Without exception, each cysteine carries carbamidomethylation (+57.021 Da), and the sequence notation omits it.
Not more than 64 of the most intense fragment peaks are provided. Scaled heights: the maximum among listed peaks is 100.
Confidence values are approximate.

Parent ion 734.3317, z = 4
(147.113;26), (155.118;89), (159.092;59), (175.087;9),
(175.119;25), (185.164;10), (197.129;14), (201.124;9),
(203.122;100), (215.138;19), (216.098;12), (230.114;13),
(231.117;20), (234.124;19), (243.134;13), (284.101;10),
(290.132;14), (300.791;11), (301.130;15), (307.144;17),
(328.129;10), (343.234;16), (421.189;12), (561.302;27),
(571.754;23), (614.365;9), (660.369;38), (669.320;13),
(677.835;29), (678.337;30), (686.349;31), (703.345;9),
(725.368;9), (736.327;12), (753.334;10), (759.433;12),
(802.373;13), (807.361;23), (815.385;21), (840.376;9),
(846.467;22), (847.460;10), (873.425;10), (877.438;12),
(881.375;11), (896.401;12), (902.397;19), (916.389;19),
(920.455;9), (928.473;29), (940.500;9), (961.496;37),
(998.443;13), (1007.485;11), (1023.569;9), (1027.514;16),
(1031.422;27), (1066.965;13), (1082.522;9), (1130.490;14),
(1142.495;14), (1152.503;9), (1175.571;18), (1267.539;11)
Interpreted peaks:
* 147.113 = y(1) +K
* 307.144 = y(2) +C
* 421.189 = y(3) +N
* 753.334 = y(6) +GFQ
* 916.389 = y(7) +Y
* 1031.422 = y(8) +D
* 1130.490 = y(9) +V
* 1267.539 = y(10) +H
* 998.443 = y(16) 2+
* 1066.965 = y(17) 2+ +H
* 231.117 = b(2) +VM
* 203.122 = a(2)
* 159.092 = imm(W)
Peptide matches: {"VMWNTAVHSEFIHDHVDYGFQNCK": 0.90}
Elemental formula: C131H184N36O38S2; Theoretical neutral mass: 2933.3014 Da; Precursor mass error: -1.3 ppm; Bond coverage: 11 of 23; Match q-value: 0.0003; From protein: Glutathione reductase (Gsr, P70619); Protein positions: 10-33; Residues whose order the peaks leave open: V1-M2, W3-V7, S9-D14, G19-Q21
Looks chimeric with: LTHFPTVSGSPASLADSMQQK/3 at m/z 734.70, with b(2) 215.138, y(6) 736.327, y(7) 807.361, y(8) 920.455, y(9) 1007.485, b(10) 1027.514, y(11) 1175.571

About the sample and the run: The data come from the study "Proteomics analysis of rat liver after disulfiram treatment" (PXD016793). Origin (species): Rattus norvegicus. Sample conditions: strain: Sprague-Dawley; material: liver; treatment: disulfiram; dose: 100 mg/kg body weight; medium: standard diet; time: 12 weeks. Protease: trypsin. MS instrument: Q Exactive | fragmentation: HCD.